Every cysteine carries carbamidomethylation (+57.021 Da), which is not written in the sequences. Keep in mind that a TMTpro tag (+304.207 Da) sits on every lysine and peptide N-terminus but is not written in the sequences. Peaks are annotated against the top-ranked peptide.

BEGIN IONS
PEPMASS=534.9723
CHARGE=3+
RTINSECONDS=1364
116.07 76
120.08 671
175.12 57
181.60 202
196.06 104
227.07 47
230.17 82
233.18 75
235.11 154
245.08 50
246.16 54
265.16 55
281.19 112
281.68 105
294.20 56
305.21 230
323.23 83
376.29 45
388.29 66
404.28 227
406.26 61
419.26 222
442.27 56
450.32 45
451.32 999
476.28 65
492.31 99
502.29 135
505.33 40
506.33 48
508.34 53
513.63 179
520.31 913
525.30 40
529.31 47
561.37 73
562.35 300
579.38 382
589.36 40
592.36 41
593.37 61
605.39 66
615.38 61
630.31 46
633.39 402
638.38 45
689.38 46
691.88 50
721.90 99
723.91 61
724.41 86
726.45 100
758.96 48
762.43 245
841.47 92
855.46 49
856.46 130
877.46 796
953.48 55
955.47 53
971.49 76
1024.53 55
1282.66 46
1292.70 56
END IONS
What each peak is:
ion	m/z
y1	451.32
y2	579.38
y3	726.45
y4	841.47
b1	419.26
b2	520.31
b3	633.39
b4	762.43
b5	877.46
b6	1024.53
y2-H2O	561.37
y2-NH3	562.35
y2-NH3++	281.68
b2-H2O	502.29
b3-H2O	615.38
a2	492.31
a3	605.39
internal-ED-H2O	227.07
internal-ED	245.08
F immonium	120.08
cleaved tag	305.21
Leading candidate: NTLEDFQK
Chance of being right: 0.99
Monoisotopic mass: 1601.8910 Da; Error: +2.5 ppm; Matched intensity: 66%; Protein: Bifunctional glutamate/proline--tRNA ligase (Eprs1, Q8CGC7); Location: 1428-1435; Measured neutral mass: 1601.895 Da; Termini: one end was not made by the enzyme

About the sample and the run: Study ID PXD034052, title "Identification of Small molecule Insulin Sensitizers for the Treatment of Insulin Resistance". The sample was prepared from Mus musculus. The study develops a luminescence-based high-throughput assay for GLUT4 translocation and identifies a small-molecule insulin sensitizer that acts through Unc119 proteins, independently of PPAR. Proteomics samples were TMTpro 16-plex labelled, pooled and fractionated, so each run holds a mix of conditions. Digested with trypsin. These are HCD spectra acquired on Orbitrap Eclipse.